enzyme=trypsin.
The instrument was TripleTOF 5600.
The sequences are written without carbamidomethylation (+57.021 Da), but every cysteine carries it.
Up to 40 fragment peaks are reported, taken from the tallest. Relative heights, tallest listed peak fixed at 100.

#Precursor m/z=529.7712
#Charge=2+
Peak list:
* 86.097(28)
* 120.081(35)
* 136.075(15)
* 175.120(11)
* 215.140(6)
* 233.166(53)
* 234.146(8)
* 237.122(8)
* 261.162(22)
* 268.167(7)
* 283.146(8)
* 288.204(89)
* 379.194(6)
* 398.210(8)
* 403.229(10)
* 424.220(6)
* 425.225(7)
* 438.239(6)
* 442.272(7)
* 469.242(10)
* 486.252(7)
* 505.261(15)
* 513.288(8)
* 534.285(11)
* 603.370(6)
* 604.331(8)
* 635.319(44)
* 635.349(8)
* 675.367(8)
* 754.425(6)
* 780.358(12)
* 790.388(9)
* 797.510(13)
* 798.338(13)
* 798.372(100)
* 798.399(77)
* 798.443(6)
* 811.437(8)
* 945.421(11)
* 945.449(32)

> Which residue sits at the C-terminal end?
The residue is arginine (R).

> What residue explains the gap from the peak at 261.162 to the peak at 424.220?
Gap: 163.058 | Match: tyrosine (Y) | Residue mass: 163.063

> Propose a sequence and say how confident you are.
{"LFYTMDIR": "99%"}

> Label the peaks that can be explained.
- y6, 798.37
- y2, 288.20
- a2, 233.17
- y5, 635.32
- immonium F, 120.08
- y7, 945.45
- immonium L/I, 86.10
- b2, 261.16
- immonium Y, 136.08
- y6-H2O, 780.36
- y1, 175.12
- y3, 403.23
- b3, 424.22

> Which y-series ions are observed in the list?
y1, y2, y3, y5, y6 and y7.

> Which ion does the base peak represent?
m/z 798.372 = y6; the last 6 residues (YTMDIR), charge 1+.